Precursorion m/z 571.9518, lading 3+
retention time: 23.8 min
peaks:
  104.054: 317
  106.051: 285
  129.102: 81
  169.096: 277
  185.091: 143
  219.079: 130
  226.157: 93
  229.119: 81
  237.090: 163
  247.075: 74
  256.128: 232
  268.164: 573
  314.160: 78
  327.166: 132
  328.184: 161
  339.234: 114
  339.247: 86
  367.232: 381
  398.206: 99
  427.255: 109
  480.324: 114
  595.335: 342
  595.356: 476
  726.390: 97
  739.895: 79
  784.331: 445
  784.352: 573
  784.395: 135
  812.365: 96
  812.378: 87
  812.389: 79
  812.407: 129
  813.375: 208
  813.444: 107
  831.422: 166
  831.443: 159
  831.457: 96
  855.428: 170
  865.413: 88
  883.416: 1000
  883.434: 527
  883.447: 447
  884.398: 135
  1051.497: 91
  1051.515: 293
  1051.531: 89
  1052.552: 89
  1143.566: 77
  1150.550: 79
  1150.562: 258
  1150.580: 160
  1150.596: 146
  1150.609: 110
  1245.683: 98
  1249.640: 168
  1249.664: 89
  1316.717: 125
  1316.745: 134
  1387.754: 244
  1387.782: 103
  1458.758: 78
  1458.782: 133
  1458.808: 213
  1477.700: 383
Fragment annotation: 104.054 is immonium M; 106.051 is y1; 169.096 is b2; 219.079 is y2-H2O; 237.090 is y2; 268.164 is int. VPA; 328.184 is int. VID; 367.232 is int. VPAV; 398.206 is int. PKGD; 427.255 is int. VVID; 784.352 is b8; 813.375 is y16-NH3(2+); 831.422 is y8; 865.413 is b9-H2O; 883.416 is b9; 1051.497 is b11; 1150.580 is b12; 1249.640 is b13
Hits:
- APKGDEEGVPAVVIDMS: 99%
Precursor mass error: +2.6 ppm; Share of listed intensity explained: 40%; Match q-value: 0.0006; Protein match: Plastin-2 (LCP1, P13796); Location: 307-323; Observed mass: 1712.834 Da

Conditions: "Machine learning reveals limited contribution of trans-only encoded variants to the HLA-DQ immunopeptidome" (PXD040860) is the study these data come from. Species: Homo sapiens. Recorded for this sample: run type: fraction series; strain: IHW09090; material: HLA-homozygous B lymphoblastoid cells; medium: RPMI with 15% fetal bovine serum and sodium pyruvate; extract: HLA-DQ-bound peptides (SPVL3 antibody affinity eluate); fraction: RP-HPLC fraction 22. The analysis was done without digesting the sample with a protease. Data were collected on TripleTOF 5600.